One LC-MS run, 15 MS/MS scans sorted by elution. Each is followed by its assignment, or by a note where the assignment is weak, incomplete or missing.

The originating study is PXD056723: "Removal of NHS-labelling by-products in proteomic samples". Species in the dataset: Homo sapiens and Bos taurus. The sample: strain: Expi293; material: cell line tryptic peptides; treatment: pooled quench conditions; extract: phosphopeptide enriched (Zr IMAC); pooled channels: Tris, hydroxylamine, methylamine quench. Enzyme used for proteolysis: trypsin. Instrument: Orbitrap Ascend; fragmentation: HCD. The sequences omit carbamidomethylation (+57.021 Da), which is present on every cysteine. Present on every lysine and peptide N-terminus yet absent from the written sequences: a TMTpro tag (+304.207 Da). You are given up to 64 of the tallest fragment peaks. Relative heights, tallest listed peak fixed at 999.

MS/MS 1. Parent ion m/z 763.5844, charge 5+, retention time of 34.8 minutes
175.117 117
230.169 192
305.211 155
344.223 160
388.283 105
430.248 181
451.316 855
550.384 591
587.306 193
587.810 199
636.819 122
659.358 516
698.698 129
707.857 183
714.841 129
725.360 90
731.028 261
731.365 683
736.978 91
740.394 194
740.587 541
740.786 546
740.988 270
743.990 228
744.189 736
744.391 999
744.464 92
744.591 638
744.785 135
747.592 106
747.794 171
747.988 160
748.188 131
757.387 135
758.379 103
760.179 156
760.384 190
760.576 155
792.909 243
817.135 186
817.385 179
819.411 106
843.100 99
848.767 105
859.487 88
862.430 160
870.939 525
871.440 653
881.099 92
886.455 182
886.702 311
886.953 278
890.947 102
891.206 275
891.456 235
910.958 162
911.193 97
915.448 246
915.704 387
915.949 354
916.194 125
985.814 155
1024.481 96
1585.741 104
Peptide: GEAAAERPGEAAVAS(ph)SPSKANGQEN(deam)GHVK isolated at M+1 [0.90]
Fragment assignments:
m/z 451.32: y1
m/z 871.44: b16-H3PO4 2+ iso1
m/z 550.38: y2
m/z 870.94: b16-H3PO4 2+
m/z 792.91: b14 2+
m/z 587.81: y8 2+ iso1
m/z 587.31: y8 2+
m/z 707.86: b12 2+
m/z 430.25: y5 2+
m/z 344.22: y3 2+
m/z 305.21: tag ion
m/z 757.39: b13 2+
m/z 636.82: b10 2+
m/z 744.46: y4
m/z 859.49: y5

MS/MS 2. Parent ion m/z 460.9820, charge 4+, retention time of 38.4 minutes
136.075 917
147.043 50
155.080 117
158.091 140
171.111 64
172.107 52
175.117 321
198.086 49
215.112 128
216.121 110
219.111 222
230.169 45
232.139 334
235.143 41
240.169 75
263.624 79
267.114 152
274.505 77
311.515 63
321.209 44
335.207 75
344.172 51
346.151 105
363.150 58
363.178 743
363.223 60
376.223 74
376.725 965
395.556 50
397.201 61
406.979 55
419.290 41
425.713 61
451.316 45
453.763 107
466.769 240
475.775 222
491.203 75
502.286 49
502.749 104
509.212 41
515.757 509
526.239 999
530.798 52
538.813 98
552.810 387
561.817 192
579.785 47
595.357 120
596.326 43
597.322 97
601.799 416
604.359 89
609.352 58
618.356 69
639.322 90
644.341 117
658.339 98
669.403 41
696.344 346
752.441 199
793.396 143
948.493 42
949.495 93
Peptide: RAHT(ph)PTPGIYMGR [0.99]
Fragment assignments:
m/z 526.24: y4
m/z 376.73: b4-H3PO4 2+
m/z 136.08: imm. Y
m/z 363.18: y3
m/z 515.76: b6-H2O 2+
m/z 601.80: b8 2+
m/z 552.81: b8-H3PO4 2+
m/z 696.34: y6
m/z 232.14: y2
m/z 175.12: y1
m/z 475.78: b6-H3PO4 2+
m/z 752.44: b4-H3PO4
m/z 793.40: y7
m/z 158.09: y1-NH3
m/z 215.11: y2-NH3
m/z 155.08: internal PG
m/z 346.15: y3-NH3
m/z 658.34: b9 2+
m/z 639.32: y5
m/z 263.62: y4 2+
m/z 335.21: b3 2+
m/z 171.11: internal GI
m/z 397.20: y7 2+
m/z 425.71: b4 2+
m/z 609.35: b9-H3PO4 2+
m/z 669.40: b3
m/z 509.21: y4-NH3

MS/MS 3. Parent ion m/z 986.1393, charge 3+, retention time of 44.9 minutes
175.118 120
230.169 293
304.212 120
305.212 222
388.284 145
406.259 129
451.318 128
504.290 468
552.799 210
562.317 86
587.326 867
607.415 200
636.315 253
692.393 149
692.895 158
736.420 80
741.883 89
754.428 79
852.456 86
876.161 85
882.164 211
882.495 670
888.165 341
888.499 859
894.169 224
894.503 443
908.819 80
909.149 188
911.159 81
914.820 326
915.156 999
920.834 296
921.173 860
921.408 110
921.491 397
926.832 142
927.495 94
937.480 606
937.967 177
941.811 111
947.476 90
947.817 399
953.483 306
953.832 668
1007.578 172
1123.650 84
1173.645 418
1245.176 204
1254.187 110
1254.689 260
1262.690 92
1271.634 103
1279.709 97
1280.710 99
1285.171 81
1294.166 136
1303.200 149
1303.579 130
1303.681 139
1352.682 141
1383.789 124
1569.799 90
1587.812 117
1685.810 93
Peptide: TSS(ph)KESS(ph)PIPS(ph)PTSDRK [0.45]; else TS(ph)SKESS(ph)PIPS(ph)PTSDRK [0.30]; else TSSKES(ph)S(ph)PIPS(ph)PTSDRK [0.10]; else TSS(ph)KES(ph)SPIPS(ph)PTSDRK [0.05]
Fragment assignments, assuming the first:
m/z 587.33: y8-H3PO4 2+
m/z 504.29: y6 2+
m/z 1173.65: y8-H3PO4
m/z 953.48: precursor-H3PO4 3+
m/z 636.32: y8 2+
m/z 305.21: tag ion
m/z 607.42: y2
m/z 1007.58: y6
m/z 692.90: y10-H3PO4 2+ iso1
m/z 692.39: y10-H3PO4 2+
m/z 406.26: b1
m/z 451.32: y1
m/z 1383.79: y10-H3PO4
m/z 304.21: y2 2+
m/z 1587.81: b9-H3PO4
m/z 1271.63: y8
m/z 1685.81: b9
m/z 562.32: b3-H3PO4
m/z 1123.65: b5-H3PO4

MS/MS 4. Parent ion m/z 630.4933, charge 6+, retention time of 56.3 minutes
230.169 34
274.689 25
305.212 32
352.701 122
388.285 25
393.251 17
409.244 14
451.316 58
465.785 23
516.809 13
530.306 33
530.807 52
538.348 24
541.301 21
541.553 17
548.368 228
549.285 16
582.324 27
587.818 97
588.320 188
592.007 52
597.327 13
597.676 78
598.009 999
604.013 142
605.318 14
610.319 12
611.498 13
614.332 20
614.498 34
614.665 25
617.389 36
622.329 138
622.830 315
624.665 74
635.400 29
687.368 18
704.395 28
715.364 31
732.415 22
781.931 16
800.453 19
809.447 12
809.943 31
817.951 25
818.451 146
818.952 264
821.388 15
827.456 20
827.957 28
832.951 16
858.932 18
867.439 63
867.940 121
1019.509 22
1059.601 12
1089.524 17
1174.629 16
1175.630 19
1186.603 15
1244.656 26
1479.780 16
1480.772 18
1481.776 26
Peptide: unassigned

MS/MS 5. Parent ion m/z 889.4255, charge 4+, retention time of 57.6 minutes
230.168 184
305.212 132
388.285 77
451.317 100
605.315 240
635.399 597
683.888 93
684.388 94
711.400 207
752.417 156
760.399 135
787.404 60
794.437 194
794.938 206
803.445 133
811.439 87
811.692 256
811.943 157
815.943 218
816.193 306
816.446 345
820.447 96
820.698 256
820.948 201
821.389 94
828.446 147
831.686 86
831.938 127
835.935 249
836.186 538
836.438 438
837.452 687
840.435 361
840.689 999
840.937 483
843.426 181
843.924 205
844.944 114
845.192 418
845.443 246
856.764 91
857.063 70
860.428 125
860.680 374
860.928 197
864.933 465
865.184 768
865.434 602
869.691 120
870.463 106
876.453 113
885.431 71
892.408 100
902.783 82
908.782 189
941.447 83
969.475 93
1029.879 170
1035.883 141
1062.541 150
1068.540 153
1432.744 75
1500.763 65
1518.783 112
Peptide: NADSEIKHST(ph)PS(ph)PTRYSLS(ph)PSK [0.70]; else NADSEIKHST(ph)PS(ph)PTRYS(ph)LSPSK [0.05]; else NADSEIKHS(ph)TPS(ph)PTRYSLS(ph)PSK [0.05]; else something else [0.20]
Fragment assignments, assuming the first:
m/z 865.18: precursor-H3PO4 4+ iso1
m/z 837.45: b10-H3PO4 2+
m/z 865.43: precursor-H3PO4 4+ iso2
m/z 635.40: y3
m/z 864.93: precursor-H3PO4 4+
m/z 605.32: b3
m/z 711.40: y10-H3PO4 2+
m/z 843.92: y12-H3PO4 2+ iso1
m/z 843.43: y12-H3PO4 2+
m/z 752.42: b8 2+
m/z 305.21: tag ion
m/z 451.32: y1
m/z 892.41: y12 2+
m/z 821.39: b5
m/z 684.39: b7 2+ iso1
m/z 969.48: b12-H3PO4 2+
m/z 683.89: b7 2+

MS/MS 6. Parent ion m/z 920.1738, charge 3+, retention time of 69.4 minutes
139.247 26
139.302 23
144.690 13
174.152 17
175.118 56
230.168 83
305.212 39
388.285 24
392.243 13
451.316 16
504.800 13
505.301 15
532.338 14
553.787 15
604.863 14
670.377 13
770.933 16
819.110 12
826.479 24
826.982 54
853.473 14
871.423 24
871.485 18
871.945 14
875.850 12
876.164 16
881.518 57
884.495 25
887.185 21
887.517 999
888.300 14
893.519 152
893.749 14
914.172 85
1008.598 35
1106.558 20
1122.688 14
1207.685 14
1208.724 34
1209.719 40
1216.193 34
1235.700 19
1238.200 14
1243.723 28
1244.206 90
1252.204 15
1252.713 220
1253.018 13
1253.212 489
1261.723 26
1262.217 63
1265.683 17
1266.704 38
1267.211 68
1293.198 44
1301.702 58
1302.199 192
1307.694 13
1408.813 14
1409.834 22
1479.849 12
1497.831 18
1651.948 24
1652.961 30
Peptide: SKS(ph)DATASISLSSNLKR isolated at M+1 [0.40]; else something else [0.60]
Fragment assignments:
m/z 887.52: precursor-H3PO4 3+ iso1
m/z 914.17: precursor-NH3 3+
m/z 175.12: y1
m/z 826.98: y13 2+ iso1
m/z 1209.72: y8 iso1
m/z 305.21: tag ion
m/z 1008.60: y6
m/z 1208.72: y8
m/z 1652.96: y13 iso1
m/z 826.48: y13 2+
m/z 1651.95: y13
m/z 887.19: precursor-H3PO4 3+
m/z 1106.56: b4
m/z 505.30: y6 2+ iso1
m/z 553.79: b4 2+
m/z 1408.81: y10
m/z 604.86: y8 2+
m/z 504.80: y6 2+
m/z 392.24: b1
m/z 1479.85: y11

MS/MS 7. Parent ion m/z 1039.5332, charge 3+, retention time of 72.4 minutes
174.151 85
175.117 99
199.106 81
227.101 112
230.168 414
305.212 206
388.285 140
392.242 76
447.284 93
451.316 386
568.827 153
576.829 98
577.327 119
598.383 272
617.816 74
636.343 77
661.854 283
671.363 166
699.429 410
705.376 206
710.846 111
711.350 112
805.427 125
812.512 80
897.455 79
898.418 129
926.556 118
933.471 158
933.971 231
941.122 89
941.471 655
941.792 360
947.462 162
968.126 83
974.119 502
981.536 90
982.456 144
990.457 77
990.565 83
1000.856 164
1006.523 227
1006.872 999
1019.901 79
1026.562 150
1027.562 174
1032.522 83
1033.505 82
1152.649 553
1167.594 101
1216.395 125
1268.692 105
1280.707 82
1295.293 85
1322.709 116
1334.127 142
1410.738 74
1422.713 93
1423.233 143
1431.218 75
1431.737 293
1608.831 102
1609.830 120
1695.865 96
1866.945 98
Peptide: SKS(ph)QDADSPGSSGAPENLTFK isolated at M+1 [0.80]; else S(ph)KSQDADSPGSSGAPENLTFK isolated at M+1 [0.10]
Fragment assignments, assuming the first:
m/z 941.47: y16 2+
m/z 1152.65: y7
m/z 699.43: y3
m/z 451.32: y1
m/z 661.85: b7-H3PO4 2+
m/z 598.38: y2
m/z 933.97: b14-H3PO4 2+ iso1
m/z 1006.52: precursor-H3PO4 3+
m/z 705.38: b8-H3PO4 2+
m/z 305.21: tag ion
m/z 933.47: b14-H3PO4 2+
m/z 568.83: b5-H3PO4 2+
m/z 982.46: b14 2+
m/z 1609.83: y13 iso1
m/z 577.33: y7 2+ iso1
m/z 926.56: y5
m/z 1322.71: b7-H3PO4
m/z 711.35: b7 2+ iso1
m/z 227.10: internal PE
m/z 710.85: b7 2+
m/z 1608.83: y13
m/z 576.83: y7 2+
m/z 1695.87: y14
m/z 447.28: b3-H3PO4 2+
m/z 1280.71: y9
m/z 1033.51: precursor-NH3 3+
m/z 199.11: internal PE-CO
m/z 812.51: y4
m/z 392.24: b1
m/z 617.82: b5 2+

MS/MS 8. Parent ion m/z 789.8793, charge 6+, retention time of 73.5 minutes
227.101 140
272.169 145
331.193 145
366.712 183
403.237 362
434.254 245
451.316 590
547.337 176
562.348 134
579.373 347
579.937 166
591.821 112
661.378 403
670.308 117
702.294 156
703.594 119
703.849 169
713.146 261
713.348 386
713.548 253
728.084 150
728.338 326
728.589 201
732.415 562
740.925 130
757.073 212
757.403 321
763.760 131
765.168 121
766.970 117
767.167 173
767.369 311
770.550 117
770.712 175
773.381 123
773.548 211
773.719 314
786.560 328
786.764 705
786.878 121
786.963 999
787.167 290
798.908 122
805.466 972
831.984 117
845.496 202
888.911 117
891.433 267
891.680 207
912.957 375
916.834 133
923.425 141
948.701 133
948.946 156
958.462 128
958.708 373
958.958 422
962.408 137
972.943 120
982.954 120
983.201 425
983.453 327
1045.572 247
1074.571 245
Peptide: EINALAEHGDLELDERGDREEEVERPVSS(ph)PGDPEQK isolated at M+1 [0.70]; else EINALAEHGDLELDERGDREEEVERPVS(ph)SPGDPEQK isolated at M+1 [0.20]
Fragment assignments, assuming the first:
m/z 805.47: y4
m/z 451.32: y1
m/z 732.42: b4
m/z 661.38: b3
m/z 912.96: b14 2+
m/z 403.24: y4 2+
m/z 579.37: y2
m/z 773.72: precursor-H3PO4 6+ iso2
m/z 1045.57: b7
m/z 1074.57: y7
m/z 434.25: b1
m/z 773.55: precursor-H3PO4 6+ iso1
m/z 845.50: b5
m/z 547.34: b2
m/z 562.35: y2-NH3
m/z 773.38: precursor-H3PO4 6+
m/z 798.91: b12 2+
m/z 786.88: precursor-NH3 6+
m/z 591.82: b8 2+

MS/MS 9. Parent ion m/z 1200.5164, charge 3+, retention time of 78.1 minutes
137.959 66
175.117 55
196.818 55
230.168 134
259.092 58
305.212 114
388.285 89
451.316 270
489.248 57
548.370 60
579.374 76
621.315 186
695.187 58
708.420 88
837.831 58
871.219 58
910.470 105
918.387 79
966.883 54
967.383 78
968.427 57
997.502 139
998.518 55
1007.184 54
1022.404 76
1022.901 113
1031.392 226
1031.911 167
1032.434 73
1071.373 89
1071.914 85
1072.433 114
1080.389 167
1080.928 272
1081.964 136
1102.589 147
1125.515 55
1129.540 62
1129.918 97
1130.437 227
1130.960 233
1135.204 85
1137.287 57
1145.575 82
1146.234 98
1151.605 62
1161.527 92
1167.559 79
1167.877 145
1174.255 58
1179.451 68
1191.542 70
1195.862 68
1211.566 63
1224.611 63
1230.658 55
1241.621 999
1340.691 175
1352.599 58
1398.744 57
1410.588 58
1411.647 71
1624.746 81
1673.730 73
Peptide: RSSTS(ph)GDT(ph)EEEEEEEVVPFSSDEQK isolated at M+1 [0.25]; else RS(ph)STSGDT(ph)EEEEEEEVVPFSSDEQK isolated at M+1 [0.20]; else RSS(ph)TSGDT(ph)EEEEEEEVVPFSSDEQK isolated at M+1 [0.20]; else RSST(ph)SGDT(ph)EEEEEEEVVPFSSDEQK isolated at M+1 [0.10]; else something else [0.25]
Fragment assignments, assuming the first:
m/z 1241.62: y8
m/z 1080.93: b16-H3PO4 2+
m/z 451.32: y1
m/z 1031.39: b15-H3PO4 2+
m/z 621.32: y8 2+
m/z 1340.69: y9
m/z 1080.39: b15 2+
m/z 997.50: y6
m/z 305.21: tag ion
m/z 910.47: y5
m/z 1129.92: b16 2+
m/z 1071.37: b15-H2O 2+
m/z 708.42: y3
m/z 967.38: b14-H3PO4 2+ iso1
m/z 579.37: y2
m/z 1179.45: b17 2+
m/z 259.09: internal EE
m/z 837.83: b12-H3PO4 2+
m/z 489.25: b7-H3PO4 2+
m/z 966.88: b14-H3PO4 2+

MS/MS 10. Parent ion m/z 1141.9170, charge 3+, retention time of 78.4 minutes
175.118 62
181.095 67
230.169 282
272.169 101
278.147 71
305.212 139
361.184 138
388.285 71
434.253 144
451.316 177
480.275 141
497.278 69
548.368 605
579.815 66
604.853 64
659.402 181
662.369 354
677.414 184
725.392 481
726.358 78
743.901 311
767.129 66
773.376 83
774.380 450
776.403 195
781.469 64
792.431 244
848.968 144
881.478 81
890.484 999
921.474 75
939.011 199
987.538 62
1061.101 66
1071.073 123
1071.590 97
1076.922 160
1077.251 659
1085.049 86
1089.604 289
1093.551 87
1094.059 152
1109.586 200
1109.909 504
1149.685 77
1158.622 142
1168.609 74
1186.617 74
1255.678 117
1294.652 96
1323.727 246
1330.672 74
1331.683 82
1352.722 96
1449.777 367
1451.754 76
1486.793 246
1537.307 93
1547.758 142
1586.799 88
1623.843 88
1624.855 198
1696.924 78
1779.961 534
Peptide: EIDPENFKDIMEETEEKAADR isolated at M+2 [0.55]; else something else [0.45]
Fragment assignments:
m/z 662.37: b3
m/z 1486.79: b17-H2O 2+
m/z 848.97: b9 2+
m/z 434.25: b1
m/z 305.21: tag ion
m/z 361.18: y3
m/z 1352.72: y9
m/z 1696.92: b9
m/z 497.28: y6 2+
m/z 181.10: y3 2+
m/z 175.12: y1

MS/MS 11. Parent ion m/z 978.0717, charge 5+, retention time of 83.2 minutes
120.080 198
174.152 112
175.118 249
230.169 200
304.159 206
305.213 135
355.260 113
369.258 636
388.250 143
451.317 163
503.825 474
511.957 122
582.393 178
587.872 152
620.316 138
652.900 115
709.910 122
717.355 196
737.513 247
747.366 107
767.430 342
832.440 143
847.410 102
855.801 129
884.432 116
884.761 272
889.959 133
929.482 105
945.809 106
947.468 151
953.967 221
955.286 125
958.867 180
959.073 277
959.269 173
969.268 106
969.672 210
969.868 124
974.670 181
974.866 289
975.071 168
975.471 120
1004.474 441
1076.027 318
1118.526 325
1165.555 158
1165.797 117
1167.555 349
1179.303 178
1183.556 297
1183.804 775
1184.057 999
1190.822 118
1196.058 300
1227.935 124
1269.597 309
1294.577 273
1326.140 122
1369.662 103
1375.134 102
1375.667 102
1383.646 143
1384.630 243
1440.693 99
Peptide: KPATPAEDDEDDDIDLFGS(-h2o)DNEEEDKEAAQLREER [0.25]; else something else [0.75]
Fragment assignments:
m/z 369.26: b1 2+
m/z 503.83: b4 2+
m/z 1004.47: b13 2+
m/z 1167.56: y17 2+
m/z 767.43: b9 2+
m/z 1118.53: b15 2+
m/z 1269.60: y19 2+
m/z 1196.06: y18 2+
m/z 974.87: precursor-NH3 5+ iso1
m/z 884.76: y20 3+ iso1
m/z 175.12: y1
m/z 737.51: b1
m/z 304.16: y2
m/z 120.08: imm. F
m/z 717.36: y15 3+
m/z 974.67: precursor-NH3 5+
m/z 975.07: precursor-NH3 5+ iso2
m/z 587.87: b6 2+
m/z 1383.65: y21 2+
m/z 305.21: tag ion
m/z 1326.14: y20 2+
m/z 709.91: b8 2+
m/z 511.96: y10 3+
m/z 884.43: y20 3+
m/z 1375.13: y21-NH3 2+

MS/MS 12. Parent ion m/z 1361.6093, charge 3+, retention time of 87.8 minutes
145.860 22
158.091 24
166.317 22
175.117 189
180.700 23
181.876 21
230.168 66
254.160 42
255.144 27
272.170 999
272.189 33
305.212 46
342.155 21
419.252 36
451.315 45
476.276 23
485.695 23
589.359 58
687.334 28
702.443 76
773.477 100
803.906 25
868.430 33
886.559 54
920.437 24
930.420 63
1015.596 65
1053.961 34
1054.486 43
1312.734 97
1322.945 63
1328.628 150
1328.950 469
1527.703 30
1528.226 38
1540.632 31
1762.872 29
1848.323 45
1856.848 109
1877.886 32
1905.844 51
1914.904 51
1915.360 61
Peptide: NGILAIEGTGSDVDDDMS(ph)GDEKQDNESNVDPR isolated at M+2 [0.35]; else NGILAIEGTGS(ph)DVDDDMSGDEKQDNESNVDPR isolated at M+2 [0.25]; else NGILAIEGT(ph)GSDVDDDMSGDEKQ(deam)DNESNVDPR isolated at M+1 [0.15]; else NGILAIEGT(ph)GSDVDDDMSGDEKQDNESNVDPR isolated at M+2 [0.15]
Fragment assignments, assuming the first:
m/z 272.17: y2
m/z 175.12: y1
m/z 773.48: b5
m/z 702.44: b4
m/z 1015.60: b7
m/z 930.42: y8
m/z 589.36: b3
m/z 886.56: b6
m/z 305.21: tag ion
m/z 254.16: y2-H2O
m/z 419.25: b1
m/z 687.33: y6
m/z 255.14: y2-NH3
m/z 158.09: y1-NH3
m/z 476.28: b2

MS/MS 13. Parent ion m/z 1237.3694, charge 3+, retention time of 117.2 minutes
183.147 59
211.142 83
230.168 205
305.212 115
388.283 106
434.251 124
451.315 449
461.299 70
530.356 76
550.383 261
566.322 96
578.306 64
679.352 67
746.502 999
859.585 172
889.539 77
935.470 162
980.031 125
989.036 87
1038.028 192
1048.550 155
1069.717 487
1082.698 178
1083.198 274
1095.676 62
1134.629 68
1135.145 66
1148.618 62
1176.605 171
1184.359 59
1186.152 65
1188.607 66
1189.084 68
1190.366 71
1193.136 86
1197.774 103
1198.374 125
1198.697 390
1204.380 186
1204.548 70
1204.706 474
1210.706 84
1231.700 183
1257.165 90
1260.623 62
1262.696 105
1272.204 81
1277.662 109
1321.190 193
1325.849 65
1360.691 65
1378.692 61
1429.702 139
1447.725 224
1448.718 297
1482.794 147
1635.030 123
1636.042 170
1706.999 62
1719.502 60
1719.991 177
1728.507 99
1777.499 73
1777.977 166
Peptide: EGSTQQLQTTS(ph)PKPLVQQPILPVVK isolated at M+1 [0.95]
Fragment assignments:
m/z 746.50: y4
m/z 1069.72: y7
m/z 1204.71: precursor-H3PO4 3+ iso1
m/z 451.32: y1
m/z 1448.72: b11-H3PO4 iso1
m/z 1083.20: y14 2+ iso1
m/z 550.38: y2
m/z 1447.73: b11-H3PO4
m/z 1038.03: b13 2+
m/z 1204.38: precursor-H3PO4 3+
m/z 1082.70: y14 2+
m/z 859.59: y5
m/z 1176.61: b8
m/z 1636.04: y12 iso1
m/z 935.47: b6
m/z 1048.55: b7
m/z 434.25: b1
m/z 1635.03: y12
m/z 305.21: tag ion
m/z 1277.66: b9
m/z 1197.77: y8
m/z 566.32: internal PLVQQ
m/z 989.04: b13-H3PO4 2+
m/z 211.14: internal PL
m/z 530.36: internal PK
m/z 679.35: b4
m/z 1360.69: b10-H2O
m/z 578.31: b3
m/z 1148.62: a8
m/z 1260.62: b9-NH3
m/z 1378.69: b10
m/z 183.15: internal PL-CO

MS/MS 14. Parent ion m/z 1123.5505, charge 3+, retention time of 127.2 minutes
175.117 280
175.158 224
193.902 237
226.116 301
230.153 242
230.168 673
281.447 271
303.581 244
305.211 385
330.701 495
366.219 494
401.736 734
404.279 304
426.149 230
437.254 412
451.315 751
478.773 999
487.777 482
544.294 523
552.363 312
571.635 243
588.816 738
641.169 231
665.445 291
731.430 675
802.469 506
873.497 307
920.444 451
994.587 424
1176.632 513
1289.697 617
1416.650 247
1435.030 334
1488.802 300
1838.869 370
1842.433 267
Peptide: AAAAAAAATMALAAPSS(ph)PTPES(ph)PTMLTK isolated at M+1 [0.40]; else AAAAAAAATMALAAPSSPT(ph)PES(ph)PTMLTK isolated at M+1 [0.15]; else AAAAAAAATMALAAPS(ph)SPTPES(ph)PTMLTK isolated at M+1 [0.10]; else AAAAAAAATMALAAPSS(ph)PT(ph)PESPTMLTK isolated at M+1 [0.10]; else something else [0.25]
Fragment assignments, assuming the first:
m/z 451.32: y1
m/z 731.43: b6
m/z 1289.70: b12
m/z 1176.63: b11
m/z 802.47: b7
m/z 994.59: y6
m/z 305.21: tag ion
m/z 1838.87: y14-H3PO4
m/z 552.36: y2
m/z 873.50: b8
m/z 665.45: y3
m/z 1416.65: y25-H2O 2+

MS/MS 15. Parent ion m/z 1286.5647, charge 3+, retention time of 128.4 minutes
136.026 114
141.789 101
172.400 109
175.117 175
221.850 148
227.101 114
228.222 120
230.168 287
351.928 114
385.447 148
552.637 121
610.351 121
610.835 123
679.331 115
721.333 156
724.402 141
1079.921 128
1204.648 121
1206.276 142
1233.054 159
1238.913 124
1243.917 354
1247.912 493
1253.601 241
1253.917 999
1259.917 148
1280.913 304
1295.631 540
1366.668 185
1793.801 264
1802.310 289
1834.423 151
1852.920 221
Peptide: EGMGYGDRTS(ph)TFCGTPEFLAPEVLTETSYTR isolated at M+1 [0.20]; else EGMGYGDRTST(ph)FCGTPEFLAPEVLTETSYTR isolated at M+1 [0.15]; else EGMGYGDRT(ph)STFCGTPEFLAPEVLTETSYTR isolated at M+1 [0.10]; else EGMGYGDRTSTFCGT(ph)PEFLAPEVLTETSYTR isolated at M+1 [0.10]; else something else [0.45]
Fragment assignments, assuming the first:
m/z 1295.63: y11
m/z 1852.92: y16
m/z 1366.67: y12
m/z 175.12: y1
m/z 721.33: b11-H3PO4 2+
m/z 679.33: b4